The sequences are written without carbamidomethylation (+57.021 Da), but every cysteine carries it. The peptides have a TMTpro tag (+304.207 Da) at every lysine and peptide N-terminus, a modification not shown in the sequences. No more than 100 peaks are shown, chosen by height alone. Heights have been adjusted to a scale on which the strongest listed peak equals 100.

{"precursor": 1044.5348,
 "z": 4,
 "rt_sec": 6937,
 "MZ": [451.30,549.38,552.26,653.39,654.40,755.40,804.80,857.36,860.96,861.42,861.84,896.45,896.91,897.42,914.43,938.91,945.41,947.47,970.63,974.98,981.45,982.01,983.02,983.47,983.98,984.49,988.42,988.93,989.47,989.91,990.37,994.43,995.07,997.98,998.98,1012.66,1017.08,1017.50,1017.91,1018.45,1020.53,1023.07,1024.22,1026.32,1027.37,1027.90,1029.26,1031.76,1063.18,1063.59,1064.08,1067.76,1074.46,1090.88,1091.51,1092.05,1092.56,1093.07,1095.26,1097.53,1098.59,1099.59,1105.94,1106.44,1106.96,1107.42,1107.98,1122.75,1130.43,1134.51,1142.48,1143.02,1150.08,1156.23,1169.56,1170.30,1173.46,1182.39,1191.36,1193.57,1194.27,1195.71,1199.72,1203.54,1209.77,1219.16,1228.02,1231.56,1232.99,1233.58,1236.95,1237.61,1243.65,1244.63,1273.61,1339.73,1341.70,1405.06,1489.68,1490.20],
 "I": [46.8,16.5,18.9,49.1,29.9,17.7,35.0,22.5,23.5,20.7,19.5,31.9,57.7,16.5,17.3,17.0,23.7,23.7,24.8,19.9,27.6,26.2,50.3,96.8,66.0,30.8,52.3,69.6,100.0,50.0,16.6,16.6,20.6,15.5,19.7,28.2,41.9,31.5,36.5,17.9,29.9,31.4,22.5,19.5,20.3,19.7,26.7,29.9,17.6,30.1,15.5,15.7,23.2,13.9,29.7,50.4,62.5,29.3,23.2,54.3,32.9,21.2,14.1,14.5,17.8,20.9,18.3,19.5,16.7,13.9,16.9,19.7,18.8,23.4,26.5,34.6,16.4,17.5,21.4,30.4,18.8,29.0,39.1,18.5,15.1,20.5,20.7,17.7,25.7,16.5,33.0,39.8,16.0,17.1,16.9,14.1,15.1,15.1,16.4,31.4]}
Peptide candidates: {"AFDFQGTCNYVLATTGCPGVNTQGLTPFTVTTK": 0.90}
Elemental formula: C173[13C]14H290N42[15N]4O57S2
Theoretical neutral mass: 4174.1000 Da
Matched intensity: 18%
Cleavages seen: 9 of 32
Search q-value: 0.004
Protein match: VWFD domain-containing protein (F7GIC0)
Location: 557-589
Taxon: Macaca mulatta
Measured neutral mass: 4174.110 Da
Order not fixed by the main ion series: A1-G6, T7-C8, N9-T15, P18-T26, P27-V30
Ion assignments: 983.47 (y16(2+)), 1097.53 (y7), 1092.05 (y18(2+)), 653.39 (y3), 451.30 (y1), 1017.08 (b16-18(2+)), 1098.59 (y7 13C), 970.63 (b6), 1026.32 (b16(2+)), 552.26 (y2), 1231.56 (b8), 1063.18 (y17(2+)), 1105.94 (b17(2+))

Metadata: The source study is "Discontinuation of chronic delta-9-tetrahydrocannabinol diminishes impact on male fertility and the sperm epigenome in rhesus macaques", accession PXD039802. Sample source (organism): Macaca mulatta. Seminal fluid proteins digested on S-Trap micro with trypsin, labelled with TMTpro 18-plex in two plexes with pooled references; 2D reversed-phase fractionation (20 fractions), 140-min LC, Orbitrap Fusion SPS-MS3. Sample conditions: run type: fraction series; material: seminal fluid; mixed conditions: pre-THC, moderate THC, heavy THC and post-discontinuation samples plus pooled reference. The peptides come from proteins digested with trypsin. Which instrument? Orbitrap Fusion. Fragments were measured at unit resolution, so match them within 0.5 m/z.